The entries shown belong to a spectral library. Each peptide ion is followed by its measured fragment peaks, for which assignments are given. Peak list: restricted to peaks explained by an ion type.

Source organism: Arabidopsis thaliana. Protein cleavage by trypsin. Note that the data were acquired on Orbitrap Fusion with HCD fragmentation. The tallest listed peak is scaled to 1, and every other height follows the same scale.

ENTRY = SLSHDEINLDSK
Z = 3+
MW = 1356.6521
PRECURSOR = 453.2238
m/z (Th)	RelativeIntensity	assignment
933.443	0.119	y8+
669.284	0.305	b6+
651.273	0.115	b6-H2O+
641.288	0.129	a6+
576.298	0.249	y5+
559.265	0.119	y5-NH3+
540.235	0.113	b5+
535.764	0.148	y9++
469.169	0.190	internal SHDE
462.256	0.120	y4+
349.171	0.229	y3+
234.145	0.534	y2+
228.133	0.107	internal IN
225.098	0.331	internal SH
201.122	0.131	b2+
173.128	1.000	a2+
147.112	0.165	y1+
129.102	0.202	y1-H2O+
110.071	0.113	Imm-H
//
Posterior probability: 0.99

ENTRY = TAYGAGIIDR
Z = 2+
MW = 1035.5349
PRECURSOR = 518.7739
m/z (Th)	RelativeIntensity	assignment
935.491	0.045	y9+
864.456	0.772	y8+
847.431	0.018	y8-NH3+
701.392	1.000	y7+
684.368	0.034	y7-NH3+
644.371	0.269	y6+
573.335	0.403	y5+
516.314	0.052	y4+
509.769	0.031	precursor-H2O++
432.730	0.052	y8++
424.217	0.038	y8-NH3++
403.229	0.102	y3+
393.175	0.022	b4+
386.205	0.024	y3-NH3+
375.162	0.018	b4-H2O+
349.149	0.038	internal YGAG
336.155	0.033	b3+
318.144	0.031	b3-H2O+
299.170	0.031	internal GAGI
292.128	0.070	internal AYG
290.145	0.039	y2+
273.118	0.029	y2-NH3+
235.107	0.025	internal AY
221.091	0.134	internal YG
207.112	0.069	internal AY-CO
193.096	0.042	internal YG-CO
186.086	0.017	internal GAG
175.118	0.236	y1+
173.091	0.349	b2+
145.096	0.629	a2+
136.075	0.900	Imm-Y
112.086	0.017	Imm-R-NH3
86.096	0.096	Imm-L/I
//
Posterior probability: 0.99

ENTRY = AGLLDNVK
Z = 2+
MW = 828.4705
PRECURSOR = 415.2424
m/z (Th)	RelativeIntensity	assignment
758.442	0.087	y7+
701.422	0.052	y6+
588.336	0.389	y5+
475.252	0.238	y4+
360.225	0.133	y3+
343.161	0.153	internal LDN
246.180	0.071	y2+
242.149	0.072	b3+
230.077	0.083	internal DN
229.119	0.078	internal LD
201.124	0.037	internal LD-CO
171.112	0.065	internal GL
147.113	0.083	y1+
143.118	0.190	internal GL-CO
129.102	0.081	y1-H2O+
129.066	0.098	b2+
101.071	0.098	a2+
87.055	0.054	Imm-N
86.096	1.000	Imm-L/I
84.080	0.056	Imm-K-NH3
//
Posterior probability: 0.99

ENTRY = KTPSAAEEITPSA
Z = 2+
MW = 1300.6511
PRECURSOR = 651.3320
m/z (Th)	RelativeIntensity	assignment
1028.527	0.307	b10+
1010.519	0.160	b10-H2O+
1000.530	0.054	a10+
927.478	0.164	b9+
909.474	0.037	b9-H2O+
814.394	0.144	b8+
799.383	0.116	y8-H2O+
796.383	0.040	b8-H2O+
786.403	0.024	a8+
685.354	0.038	b7+
585.253	0.094	internal PSAAEE
556.308	0.026	b6+
456.212	0.059	internal PSAAE
375.187	0.125	y4+
357.176	0.018	y4-H2O+
327.166	0.040	internal PSAA
274.140	1.000	y3+
256.129	0.067	y3-H2O+
230.150	0.048	b2+
212.139	0.023	b2-H2O+
201.088	0.024	internal AE
199.107	0.030	internal TP
185.092	0.286	internal PS
177.086	0.088	y2+
167.081	0.027	internal PS-H2O
157.097	0.068	internal PS-CO
//
Posterior probability: 0.99

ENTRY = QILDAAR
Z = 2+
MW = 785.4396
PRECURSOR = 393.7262
m/z (Th)	RelativeIntensity	assignment
658.385	0.093	y6+
594.328	0.024	b6-H2O+
545.303	1.000	y5+
528.277	0.040	y5-NH3+
527.290	0.035	y5-H2O+
523.285	0.034	b5-H2O+
452.250	0.068	b4-H2O+
432.219	0.943	y4+
415.193	0.064	y4-NH3+
414.210	0.044	y4-H2O+
384.722	0.295	precursor-H2O++
371.195	0.029	internal LDAA
338.208	0.015	b3-NH3+
337.223	0.026	b3-H2O+
317.193	0.976	y3+
273.155	0.017	y5++
258.108	0.034	internal DAA
246.156	0.097	y2+
242.150	0.025	b2+
229.128	0.116	y2-NH3+
225.122	0.033	b2-NH3+
224.139	0.183	b2-H2O+
214.155	0.382	a2+
187.071	0.042	internal DA
175.119	0.431	y1+
159.076	0.018	internal DA-CO
158.092	0.133	y1-NH3+
143.081	0.036	internal AA
115.086	0.037	internal AA-CO
112.087	0.039	Imm-R-NH3
101.071	0.063	a1+
86.096	0.915	Imm-L/I
84.044	0.159	Imm-Q-NH3
//
Posterior probability: 0.99

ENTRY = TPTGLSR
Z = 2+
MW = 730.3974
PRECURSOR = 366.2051
m/z (Th)	RelativeIntensity	assignment
630.360	0.096	y6+
533.305	0.885	y5+
515.293	0.067	y5-H2O+
432.256	0.605	y4+
375.233	0.074	y3+
315.682	0.221	y6++
262.149	0.109	y2+
245.125	0.080	y2-NH3+
199.108	0.178	b2+
175.119	0.136	y1+
171.113	0.360	a2+
158.093	0.060	y1-NH3+
86.096	0.191	Imm-L/I
74.060	0.233	a1+
70.065	1.000	Imm-P
//
Posterior probability: 0.99